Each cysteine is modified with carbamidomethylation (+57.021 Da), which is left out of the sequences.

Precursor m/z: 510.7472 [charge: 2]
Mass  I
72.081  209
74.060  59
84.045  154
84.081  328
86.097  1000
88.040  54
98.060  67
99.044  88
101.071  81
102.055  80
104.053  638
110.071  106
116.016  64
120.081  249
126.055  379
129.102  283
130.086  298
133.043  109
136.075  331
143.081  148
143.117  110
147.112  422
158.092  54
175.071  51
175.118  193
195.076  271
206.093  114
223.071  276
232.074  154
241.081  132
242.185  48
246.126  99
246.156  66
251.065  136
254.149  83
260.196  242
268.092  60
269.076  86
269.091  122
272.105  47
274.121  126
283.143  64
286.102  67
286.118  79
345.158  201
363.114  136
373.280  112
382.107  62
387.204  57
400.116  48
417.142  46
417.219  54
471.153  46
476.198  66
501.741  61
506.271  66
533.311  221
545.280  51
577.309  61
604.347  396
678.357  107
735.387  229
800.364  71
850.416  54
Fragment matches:
147.11 → y1 +K
260.20 → y2 +L
373.28 → y3 +L
533.31 → y4 +C
604.35 → y5 +A
735.39 → y6 +M
850.42 → y7 +D
286.10 → b2 +(ac)-QD
417.14 → b3 +M
129.10 → y1-18
130.09 → y1-17
242.19 → y2-18
268.09 → b2-18
269.08 → b2-17
400.12 → b3-17
471.15 → b4-17
143.08 → a1
501.74 → prec-18(2+)
232.07 → int. AC
246.13 → int. CL-28
274.12 → int. CL
345.16 → int. ACL
363.11 → int. MAC
387.20 → int. CLL
476.20 → int. MACL
84.05 → Q-17 immonium
84.08 → K-17 immonium
86.10 → L/I immonium
88.04 → D immonium
101.07 → Q immonium
104.05 → M immonium
133.04 → C(cam) immonium
First choice: (ac)-QDMACLLK (confidence 80%)
Observed mass: 1019.480 Da

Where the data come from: The sample was taken from Mus musculus. Recorded for this sample: treatment: anti-MCCA antibody pull-down. The enzyme used for digestion was trypsin. These are HCD spectra acquired on Q Exactive.